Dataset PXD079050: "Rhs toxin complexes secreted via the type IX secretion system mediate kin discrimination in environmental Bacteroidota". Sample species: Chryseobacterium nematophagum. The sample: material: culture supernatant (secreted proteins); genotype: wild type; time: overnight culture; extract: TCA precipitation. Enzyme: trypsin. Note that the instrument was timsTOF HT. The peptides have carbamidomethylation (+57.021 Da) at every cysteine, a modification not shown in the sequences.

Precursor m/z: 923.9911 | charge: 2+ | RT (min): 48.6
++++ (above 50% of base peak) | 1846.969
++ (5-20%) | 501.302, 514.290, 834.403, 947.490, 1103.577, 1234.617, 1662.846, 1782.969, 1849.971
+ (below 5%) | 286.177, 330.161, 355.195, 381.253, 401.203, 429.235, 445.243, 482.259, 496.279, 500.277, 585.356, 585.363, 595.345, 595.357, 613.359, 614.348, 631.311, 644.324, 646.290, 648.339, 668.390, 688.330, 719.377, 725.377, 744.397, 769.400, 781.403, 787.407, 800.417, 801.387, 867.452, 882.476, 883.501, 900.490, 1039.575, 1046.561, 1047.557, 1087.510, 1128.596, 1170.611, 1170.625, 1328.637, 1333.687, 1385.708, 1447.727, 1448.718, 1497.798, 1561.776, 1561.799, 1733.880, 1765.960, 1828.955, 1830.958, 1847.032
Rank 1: IATLDVMGVLDAM(ox)PEKK
Certainty: firm
Modified residues: oxidation on M13
Error: +5.2 ppm
Share of listed intensity explained: 76%
Backbone bonds with an ion: 13 of 16
Protein's organism: Chryseobacterium nematophagum
Peak annotations: 286.177 (b(3)+) | 355.195 (int PEK) | 381.253 (b(4)-H2O+) | 401.203 (int ATLD) | 429.235 (int TLDV) | 496.279 (b(5)-H2O+) | 501.302 (y(4)+) | 514.290 (b(5)+) | 585.363 (a(6)+) | 595.345 (b(6)-H2O+) | 613.359 (b(6)+) | 631.311 (y(5)-NH3+) | 648.339 (y(5)+) | 719.377 (y(6)+) | 744.397 (b(7)+) | 781.403 (y(14)++) | 834.403 (y(7)+) | 867.452 (y(16)++) | 882.476 (b(9)-H2O+) | 900.490 (b(9)+) | 947.490 (y(8)+) | 1039.575 (y(10)-CH4SO+) | 1046.561 (y(9)+) | 1047.557 (y(9)+ 13C) | 1103.577 (y(10)+) | 1128.596 (b(11)+) | 1170.625 (y(11)-CH4SO+) | 1234.617 (y(11)+) | 1333.687 (y(12)+) | 1448.718 (y(13)+) | 1497.798 (y(14)-CH4SO+) | 1561.799 (y(14)+) | 1662.846 (y(15)+) | 1733.880 (y(16)+) | 1846.969 (precursor+)